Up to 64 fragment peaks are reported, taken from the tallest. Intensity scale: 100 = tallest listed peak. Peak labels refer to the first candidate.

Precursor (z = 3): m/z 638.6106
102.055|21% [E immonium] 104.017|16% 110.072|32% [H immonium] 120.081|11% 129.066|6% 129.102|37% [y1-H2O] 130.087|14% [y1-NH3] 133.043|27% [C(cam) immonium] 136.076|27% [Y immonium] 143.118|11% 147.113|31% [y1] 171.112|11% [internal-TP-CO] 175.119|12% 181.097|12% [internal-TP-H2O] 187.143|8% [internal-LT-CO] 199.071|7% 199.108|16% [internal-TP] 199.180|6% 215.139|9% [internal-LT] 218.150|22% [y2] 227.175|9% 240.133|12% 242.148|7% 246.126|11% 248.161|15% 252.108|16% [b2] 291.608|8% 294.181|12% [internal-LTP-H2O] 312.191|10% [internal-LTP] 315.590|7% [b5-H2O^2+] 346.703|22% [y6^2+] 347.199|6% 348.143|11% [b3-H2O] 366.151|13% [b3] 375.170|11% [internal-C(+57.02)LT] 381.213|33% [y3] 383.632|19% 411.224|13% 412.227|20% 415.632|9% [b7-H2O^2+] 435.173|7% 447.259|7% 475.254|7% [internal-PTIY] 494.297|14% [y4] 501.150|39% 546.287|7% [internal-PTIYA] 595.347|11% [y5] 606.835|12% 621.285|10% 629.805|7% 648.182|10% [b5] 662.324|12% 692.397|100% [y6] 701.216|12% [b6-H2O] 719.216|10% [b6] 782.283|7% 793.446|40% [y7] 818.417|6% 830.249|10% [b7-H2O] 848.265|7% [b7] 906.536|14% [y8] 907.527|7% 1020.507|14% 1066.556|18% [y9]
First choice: HNNC(+47.98)MAEC(+57.02)LTPTIYAK
ID confidence: 0.85
PTMs: trioxidation on C4 and carbamidomethylation on C8
Molecular formula: C78H124N22O28S3
Mass error: -0.9 ppm
Matched intensity: 68%
Bonds covered: 13 of 15
Source protein: Creatine kinase S-type, mitochondrial (Ckmt2, Q6P8J7)
Location: 60-75
Protein's organism: Mus musculus
Measured neutral mass: 1912.810 Da
Residues whose order the peaks leave open: H1-N2, C4-M5

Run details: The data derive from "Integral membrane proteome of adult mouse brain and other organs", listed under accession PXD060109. The sample under study is from Mus musculus. The sample: genotype: wild type; material: heart; extract: integral membrane fraction (carbonate-extracted); time: adult. Peptides were generated by digestion with trypsin.